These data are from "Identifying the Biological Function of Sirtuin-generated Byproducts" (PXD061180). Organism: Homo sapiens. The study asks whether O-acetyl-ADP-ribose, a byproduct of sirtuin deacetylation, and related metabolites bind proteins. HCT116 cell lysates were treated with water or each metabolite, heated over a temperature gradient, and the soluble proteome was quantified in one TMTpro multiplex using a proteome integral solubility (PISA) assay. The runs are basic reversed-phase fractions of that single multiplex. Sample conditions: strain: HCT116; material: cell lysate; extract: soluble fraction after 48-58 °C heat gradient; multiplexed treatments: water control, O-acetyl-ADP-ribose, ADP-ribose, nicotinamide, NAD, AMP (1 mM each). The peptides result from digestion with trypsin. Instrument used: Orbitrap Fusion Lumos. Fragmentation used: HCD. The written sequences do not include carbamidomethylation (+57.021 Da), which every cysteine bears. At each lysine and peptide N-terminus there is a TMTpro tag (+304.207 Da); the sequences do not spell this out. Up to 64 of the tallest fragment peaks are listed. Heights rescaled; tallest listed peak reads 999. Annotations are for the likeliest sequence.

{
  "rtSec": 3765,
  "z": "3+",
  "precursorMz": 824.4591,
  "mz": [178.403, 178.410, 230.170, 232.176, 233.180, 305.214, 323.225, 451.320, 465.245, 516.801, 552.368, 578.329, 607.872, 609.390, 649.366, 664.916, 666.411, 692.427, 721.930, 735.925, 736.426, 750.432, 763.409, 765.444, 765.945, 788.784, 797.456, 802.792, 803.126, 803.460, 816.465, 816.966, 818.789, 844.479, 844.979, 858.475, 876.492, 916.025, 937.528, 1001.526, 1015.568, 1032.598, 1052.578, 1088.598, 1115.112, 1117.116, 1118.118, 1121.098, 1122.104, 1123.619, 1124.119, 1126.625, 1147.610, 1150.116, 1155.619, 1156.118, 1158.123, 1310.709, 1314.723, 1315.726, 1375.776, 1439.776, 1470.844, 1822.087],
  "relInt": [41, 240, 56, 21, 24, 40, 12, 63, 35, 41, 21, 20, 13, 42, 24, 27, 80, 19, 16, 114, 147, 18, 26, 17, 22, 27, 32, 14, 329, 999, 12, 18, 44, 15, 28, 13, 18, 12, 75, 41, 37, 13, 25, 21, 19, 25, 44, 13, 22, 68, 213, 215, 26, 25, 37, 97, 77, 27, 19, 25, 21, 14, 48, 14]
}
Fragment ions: precursor-64^3 at 803.126; b10^2 iso1 at 736.426; b10^2 at 735.925; y7-64 at 937.528; y1 at 451.320; b10 at 1470.844; precursor-17^3 at 818.789; y3 at 609.390; b6^2 at 516.801; y7 at 1001.526; tag ion at 305.214; b6-17 at 1015.568; b1 at 465.245; b4 at 763.409; b3 at 649.366; y11-64 at 1375.776; y2 at 552.368; b2 at 578.329; y4-64 at 692.427; b5 at 876.492; y11 at 1439.776; b6 at 1032.598; b13^2 at 858.475
Top candidate: CLANLRPLLDSGTM(+15.99)GTK
Probability: 0.99
Mods: oxidation on M14
Matched intensity: 31%
Backbone bonds with an ion: 11 of 16
From protein: Ubiquitin-like modifier-activating enzyme 6 (UBA6, A0AVT1)
Protein positions: 581-597
Neutral mass: 2470.355 Da